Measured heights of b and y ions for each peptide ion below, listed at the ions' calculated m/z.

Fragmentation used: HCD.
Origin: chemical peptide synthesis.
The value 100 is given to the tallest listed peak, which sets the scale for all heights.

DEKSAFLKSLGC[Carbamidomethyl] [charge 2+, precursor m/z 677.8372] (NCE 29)
179.048 [79] y1+
236.070 [100] y2+
245.077 [17] b2+
349.154 [15] y3+
373.172 [18] b3+
436.186 [18] y4+
460.204 [28] b4+
503.764 [4] b9++
531.241 [19] b5+
555.802 [68] y10++
560.306 [6] b10++
564.281 [47] y5+
588.817 [4] b11++
620.324 [31] y11++
677.365 [33] y6+
791.393 [15] b7+
824.433 [28] y7+
895.471 [25] y8+
919.488 [8] b8+
982.503 [48] y9+
1006.520 [5] b9+
1110.598 [5] y10+
1119.604 [7] b10+
1176.626 [7] b11+

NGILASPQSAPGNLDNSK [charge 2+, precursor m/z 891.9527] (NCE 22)
147.113 [2] y1+
172.072 [5] b2+
234.145 [3] y2+
285.156 [47] b3+
348.188 [5] y3+
398.240 [24] b4+
463.215 [9] y4+
469.277 [29] b5+
556.309 [44] b6+
576.299 [5] y5+
614.302 [12] y12++
653.362 [1] b7+
657.818 [9] y13++
690.342 [2] y6+
693.336 [3] y14++
747.363 [2] y7+
749.878 [30] y15++
781.420 [6] b8+
806.420 [4] y16++
834.931 [4] y17++
844.416 [99] y8+
868.452 [8] b9+
915.453 [13] y9+
939.489 [34] b10+
1002.485 [12] y10+
1036.542 [1] b11+
1093.564 [1] b12+
1130.544 [3] y11+
1207.607 [2] b13+
1227.596 [100] y12+
1314.628 [54] y13+
1320.691 [4] b14+
1385.666 [27] y14+
1435.718 [2] b15+
1498.750 [17] y15+
1549.760 [2] b16+
1636.792 [1] b17+

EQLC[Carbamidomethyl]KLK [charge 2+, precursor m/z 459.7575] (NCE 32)
147.113 [99] y1+
258.108 [30] b2+
260.197 [51] y2+
331.207 [18] y5++
388.292 [41] y3+
548.323 [100] y4+
661.407 [92] y5+

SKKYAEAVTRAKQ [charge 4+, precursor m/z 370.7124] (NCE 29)
147.076 [67] y1+
216.134 [30] b2+
251.658 [3] y4++
254.150 [14] b4++
275.171 [6] y2+
289.668 [14] b5++
302.182 [29] y5++
325.186 [4] y9+++
344.229 [9] b3+
346.208 [7] y3+
351.716 [52] y6++
354.190 [18] b6++
378.880 [18] b10+++
379.540 [4] y10+++
387.235 [96] y7++
389.708 [18] b7++
402.559 [16] b11+++
422.238 [28] y11+++
445.258 [19] b12+++
451.756 [40] y8++
464.937 [21] y12+++
487.275 [30] y9++
502.310 [13] y4+
507.293 [15] b4+
568.807 [26] y10++
578.330 [13] b5+
603.357 [100] y5+
632.854 [12] y11++
702.426 [38] y6+
707.372 [7] b6+
773.463 [28] y7+
778.409 [11] b7+
902.505 [8] y8+
973.543 [5] y9+

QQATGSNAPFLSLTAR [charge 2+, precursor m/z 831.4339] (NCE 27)
175.119 [4] y1+
246.156 [4] y2+
257.124 [17] b2+
328.162 [11] b3+
347.204 [10] y3+
429.209 [3] b4+
452.766 [3] y8++
460.288 [9] y4+
486.231 [1] b5+
488.285 [1] y9++
547.320 [23] y5+
573.263 [1] b6+
660.404 [9] y6+
667.857 [3] y13++
687.306 [1] b7+
703.375 [2] y14++
758.343 [4] b8+
767.405 [1] y15++
807.472 [5] y7+
904.525 [100] y8+
975.562 [28] y9+
1002.464 [1] b10+
1089.605 [23] y10+
1115.548 [1] b11+
1176.637 [16] y11+
1233.659 [37] y12+
1334.706 [30] y13+
1405.743 [37] y14+

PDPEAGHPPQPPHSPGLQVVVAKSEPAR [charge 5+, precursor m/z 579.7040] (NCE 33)
172.108 [3] y3++
175.119 [26] y1+
213.087 [55] b2+
310.140 [9] b3+
343.209 [43] y3+
344.193 [21] y6++
379.711 [16] y7++
429.246 [20] y8++
453.214 [4] b13+++
472.251 [16] y4+
478.780 [12] y9++
482.225 [3] b14+++
484.284 [29] y14+++
513.295 [9] y15+++
528.314 [4] y10++
559.283 [100] y5+
571.278 [19] b17+++
592.343 [6] y11++
623.683 [28] y18+++
687.378 [46] y6+
725.922 [42] y14++
731.071 [49] y21+++
758.416 [58] y7+
769.438 [16] y15++
819.443 [6] y24+++
857.484 [53] y8+
935.021 [11] y18++
956.552 [20] y9+
1055.621 [10] y10+

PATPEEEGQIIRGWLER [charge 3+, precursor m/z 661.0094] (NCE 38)
169.097 [67] b2+
175.119 [30] y1+
270.145 [21] b3+
304.162 [2] y2+
408.727 [2] y6++
417.246 [3] y3+
465.269 [2] y7++
521.811 [2] y8++
585.841 [1] y9++
603.325 [2] y4+
614.352 [30] y10++
660.346 [14] y5+
661.341 [6] b12++
678.873 [23] y11++
743.394 [34] y12++
807.915 [36] y13++
839.433 [2] b15++
856.442 [100] y14++
906.966 [15] y15++
942.484 [19] y16++

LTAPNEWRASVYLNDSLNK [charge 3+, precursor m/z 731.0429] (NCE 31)
147.113 [18] y1+
215.139 [32] b2+
261.156 [59] y2+
374.240 [7] y3+
461.272 [35] y4+
576.299 [27] y5+
690.342 [37] y6+
783.407 [26] y13++
803.426 [22] y7+
847.928 [10] y14++
904.950 [37] y15++
953.476 [100] y16++
988.995 [86] y17++
1039.519 [41] y18++

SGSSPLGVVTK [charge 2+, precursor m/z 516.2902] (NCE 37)
145.061 [72] b2+
147.113 [23] y1+
232.093 [30] b3+
248.160 [48] y2+
308.705 [1] y6++
319.125 [3] b4+
347.229 [51] y3+
357.231 [85] y7++
400.747 [6] y8++
416.178 [1] b5+
446.297 [10] y4+
503.319 [72] y5+
529.262 [1] b6+
586.283 [1] b7+
616.403 [40] y6+
685.352 [1] b8+
713.456 [100] y7+
800.488 [17] y8+
887.520 [8] y9+
944.541 [3] y10+

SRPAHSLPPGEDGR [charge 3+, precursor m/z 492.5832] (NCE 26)
175.119 [1] y1+
232.140 [7] y2+
244.140 [1] b2+
275.148 [8] b5++
315.646 [7] y6++
318.664 [25] b6++
347.167 [1] y3+
364.172 [100] y7++
375.206 [16] b7++
412.230 [1] b4+
423.733 [6] b8++
533.231 [4] y5+
549.289 [3] b5+
616.805 [1] y12++
622.805 [1] b12++
630.284 [28] y6+
636.321 [6] b6+
727.337 [42] y7+
749.405 [43] b7+
840.421 [1] y8+
927.453 [2] y9+

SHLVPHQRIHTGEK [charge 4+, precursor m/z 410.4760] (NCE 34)
147.113 [50] y1+
167.092 [14] y3++
225.098 [100] b2+
338.182 [40] b3+
401.551 [54] y10+++
434.225 [26] y4+
437.251 [31] b4+
484.767 [19] y8++
553.297 [40] y9++
601.823 [53] y10++

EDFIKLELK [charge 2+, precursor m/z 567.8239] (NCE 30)
147.113 [60] y1+
245.077 [49] b2+
260.197 [100] y2+
315.713 [1] y5++
372.255 [6] y6++
389.239 [15] y3+
392.145 [50] b3+
445.789 [75] y7++
502.324 [45] y4+
503.303 [41] y8++
505.229 [9] b4+
630.419 [100] y5+
633.324 [3] b5+
743.503 [52] y6+
746.408 [16] b6+
875.451 [38] b7+
890.571 [35] y7+
988.535 [11] b8+
1005.598 [8] y8+